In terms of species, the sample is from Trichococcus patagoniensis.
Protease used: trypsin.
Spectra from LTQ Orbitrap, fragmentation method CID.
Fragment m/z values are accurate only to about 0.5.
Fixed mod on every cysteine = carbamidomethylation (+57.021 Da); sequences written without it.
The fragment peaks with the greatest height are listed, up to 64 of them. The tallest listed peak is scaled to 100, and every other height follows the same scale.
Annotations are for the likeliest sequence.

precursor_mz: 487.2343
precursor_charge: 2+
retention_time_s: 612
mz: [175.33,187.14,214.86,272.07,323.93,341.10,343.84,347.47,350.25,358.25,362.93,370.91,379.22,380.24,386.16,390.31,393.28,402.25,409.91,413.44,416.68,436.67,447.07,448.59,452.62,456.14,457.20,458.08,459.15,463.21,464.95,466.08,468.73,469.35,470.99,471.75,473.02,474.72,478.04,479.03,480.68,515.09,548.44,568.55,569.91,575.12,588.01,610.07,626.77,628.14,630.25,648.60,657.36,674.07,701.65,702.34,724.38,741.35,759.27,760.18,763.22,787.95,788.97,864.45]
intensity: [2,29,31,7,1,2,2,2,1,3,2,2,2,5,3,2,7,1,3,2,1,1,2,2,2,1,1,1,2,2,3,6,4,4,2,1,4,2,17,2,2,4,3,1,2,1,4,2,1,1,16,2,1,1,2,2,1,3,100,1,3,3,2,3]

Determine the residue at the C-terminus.
It is arginine (R).

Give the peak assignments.
272.07 -> y2 +PR, 386.16 -> y3 +N, 515.09 -> y4 +E, 630.25 -> y5 +D, 759.27 -> y6 +E, 380.24 -> y6^2, 214.86 -> b2 +TI, 459.15 -> b4 +ED, 588.01 -> b5 +E, 702.34 -> b6 +N, 741.35 -> y6-18, 187.14 -> a2, 478.04 -> parent-18^2, 760.18 -> y6+i

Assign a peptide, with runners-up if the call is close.
TIEDENPR (prob. 99%)

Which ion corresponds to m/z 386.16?
The ion observed at m/z 386.16 is y3. It represents the last 3 residues (NPR), charge 1+.

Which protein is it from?
Phosphoserine phosphatase (C8U37_11423, A0A2T5IHH9), residues 365 to 372.

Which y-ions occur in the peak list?
y2, y3, y4, y5 and y6.

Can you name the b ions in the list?
b2, b4, b5 and b6.